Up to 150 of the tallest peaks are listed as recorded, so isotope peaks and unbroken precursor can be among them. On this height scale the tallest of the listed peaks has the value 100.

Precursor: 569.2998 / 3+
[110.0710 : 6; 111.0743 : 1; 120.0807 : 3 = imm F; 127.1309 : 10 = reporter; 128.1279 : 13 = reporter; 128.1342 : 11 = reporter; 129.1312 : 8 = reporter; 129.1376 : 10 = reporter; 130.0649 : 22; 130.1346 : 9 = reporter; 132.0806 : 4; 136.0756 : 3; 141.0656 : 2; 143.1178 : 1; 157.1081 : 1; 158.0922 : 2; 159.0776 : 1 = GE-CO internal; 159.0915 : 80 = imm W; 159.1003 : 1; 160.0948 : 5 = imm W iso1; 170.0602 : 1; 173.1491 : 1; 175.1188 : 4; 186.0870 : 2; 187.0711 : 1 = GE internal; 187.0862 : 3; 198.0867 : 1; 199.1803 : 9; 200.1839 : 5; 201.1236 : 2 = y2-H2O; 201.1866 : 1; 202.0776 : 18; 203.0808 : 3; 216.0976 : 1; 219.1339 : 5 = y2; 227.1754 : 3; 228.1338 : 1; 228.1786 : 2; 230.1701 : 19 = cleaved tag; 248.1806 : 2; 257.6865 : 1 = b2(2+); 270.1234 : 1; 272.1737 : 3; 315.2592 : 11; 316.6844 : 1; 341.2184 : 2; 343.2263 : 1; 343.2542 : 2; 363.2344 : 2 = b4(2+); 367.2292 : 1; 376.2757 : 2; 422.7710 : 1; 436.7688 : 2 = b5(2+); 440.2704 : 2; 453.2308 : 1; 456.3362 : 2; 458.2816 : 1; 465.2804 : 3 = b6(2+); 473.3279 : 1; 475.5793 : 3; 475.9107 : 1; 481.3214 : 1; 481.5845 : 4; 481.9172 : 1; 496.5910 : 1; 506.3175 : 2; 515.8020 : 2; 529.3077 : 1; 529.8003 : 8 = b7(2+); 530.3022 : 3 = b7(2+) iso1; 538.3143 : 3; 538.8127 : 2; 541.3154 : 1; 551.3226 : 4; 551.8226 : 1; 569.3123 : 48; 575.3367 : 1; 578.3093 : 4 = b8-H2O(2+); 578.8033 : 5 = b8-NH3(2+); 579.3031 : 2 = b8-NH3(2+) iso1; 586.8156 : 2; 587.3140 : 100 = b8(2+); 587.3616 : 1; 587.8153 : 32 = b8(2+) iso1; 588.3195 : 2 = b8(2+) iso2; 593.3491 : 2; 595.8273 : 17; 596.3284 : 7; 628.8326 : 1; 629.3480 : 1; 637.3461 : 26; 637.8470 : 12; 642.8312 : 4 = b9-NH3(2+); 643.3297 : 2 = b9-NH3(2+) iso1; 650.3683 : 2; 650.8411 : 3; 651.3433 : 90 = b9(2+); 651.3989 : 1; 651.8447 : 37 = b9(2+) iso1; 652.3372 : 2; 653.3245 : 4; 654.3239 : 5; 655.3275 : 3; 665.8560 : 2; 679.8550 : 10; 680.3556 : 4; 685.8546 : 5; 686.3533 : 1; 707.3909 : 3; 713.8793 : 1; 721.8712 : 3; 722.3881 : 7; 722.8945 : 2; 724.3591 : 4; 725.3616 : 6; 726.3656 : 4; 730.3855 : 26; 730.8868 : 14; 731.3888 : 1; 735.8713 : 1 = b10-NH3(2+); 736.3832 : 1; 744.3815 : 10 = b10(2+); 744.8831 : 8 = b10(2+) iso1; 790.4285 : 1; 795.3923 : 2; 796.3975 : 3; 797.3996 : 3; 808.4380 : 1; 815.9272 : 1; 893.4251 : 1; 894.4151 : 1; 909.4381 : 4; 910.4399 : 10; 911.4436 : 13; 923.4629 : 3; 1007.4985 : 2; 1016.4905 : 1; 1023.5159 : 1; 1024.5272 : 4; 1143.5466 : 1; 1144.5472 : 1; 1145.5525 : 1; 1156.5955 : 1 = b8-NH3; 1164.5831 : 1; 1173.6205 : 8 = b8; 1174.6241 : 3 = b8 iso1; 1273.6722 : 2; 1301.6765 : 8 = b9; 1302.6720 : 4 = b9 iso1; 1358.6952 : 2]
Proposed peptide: RK(+229.16)PNFGEDQWIS
Confidence: 0.99
Other candidates: nothing close
Mods: a TMT 6/10/11-plex tag on K2
Monoisotopic mass: 1704.8787 Da
Precursor error: -0.6 ppm
Share of listed intensity explained: 53%
Bonds covered: 8 of 11
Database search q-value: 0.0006
Protein match: 1,4-dihydroxy-2-naphthoyl-CoA synthase (menB, A0A1Z3W0P2)
Residues: 267-278

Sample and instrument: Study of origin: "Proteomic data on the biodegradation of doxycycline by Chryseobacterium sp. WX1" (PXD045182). Species of origin: Chryseobacterium sp. P567. The digest was prepared with trypsin. Instrument = Orbitrap Exploris 480; fragmentation = HCD.